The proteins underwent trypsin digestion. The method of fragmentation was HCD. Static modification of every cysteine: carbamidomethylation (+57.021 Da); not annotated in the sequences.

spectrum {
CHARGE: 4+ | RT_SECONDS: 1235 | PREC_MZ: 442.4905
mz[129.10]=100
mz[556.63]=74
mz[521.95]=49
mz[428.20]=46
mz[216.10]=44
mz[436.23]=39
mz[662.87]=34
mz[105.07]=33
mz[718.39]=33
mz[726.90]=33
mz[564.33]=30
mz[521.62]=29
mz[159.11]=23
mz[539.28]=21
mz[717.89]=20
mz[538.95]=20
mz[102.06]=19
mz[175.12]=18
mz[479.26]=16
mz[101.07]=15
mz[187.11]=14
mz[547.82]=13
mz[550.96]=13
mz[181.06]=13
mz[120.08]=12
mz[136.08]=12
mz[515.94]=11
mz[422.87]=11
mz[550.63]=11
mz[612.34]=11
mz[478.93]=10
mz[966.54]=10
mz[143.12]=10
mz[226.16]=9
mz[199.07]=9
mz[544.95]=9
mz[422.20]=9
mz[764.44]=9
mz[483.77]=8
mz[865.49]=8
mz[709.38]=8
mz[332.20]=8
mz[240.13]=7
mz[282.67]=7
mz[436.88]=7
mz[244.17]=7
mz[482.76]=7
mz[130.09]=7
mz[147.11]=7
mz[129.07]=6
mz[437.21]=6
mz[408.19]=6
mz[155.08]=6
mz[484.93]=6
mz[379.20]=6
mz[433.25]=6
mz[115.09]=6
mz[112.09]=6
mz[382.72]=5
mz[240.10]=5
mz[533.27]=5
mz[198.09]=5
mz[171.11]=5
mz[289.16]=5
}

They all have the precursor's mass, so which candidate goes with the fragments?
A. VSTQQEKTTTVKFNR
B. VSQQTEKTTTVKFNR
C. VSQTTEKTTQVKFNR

(B)
How many b and y ions does each candidate match? 16 for A, 19 for B and 10 for C.

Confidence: 99%
Assigned peaks: 101.07 Q immonium, 102.06 E immonium, 112.09 R-NH3 immonium, 120.08 F immonium, 159.11 a_2, 175.12 y_1, 187.11 b_2, 198.09 internal SQ-H2O, 216.10 internal SQ, 282.67 y_4(2+), 289.16 y_2, 332.20 y_5(2+), 382.72 y_6(2+), 433.25 y_7(2+), 436.23 y_3, 483.77 y_8(2+), 484.93 y_12(3+), 547.82 y_9(2+), 556.63 y_14(3+), 564.33 y_4, 612.34 y_10(2+), 662.87 y_11(2+), 717.89 y_12-H2O(2+), 718.39 y_12-NH3(2+), 726.90 y_12(2+), 764.44 y_6, 865.49 y_7, 966.54 y_8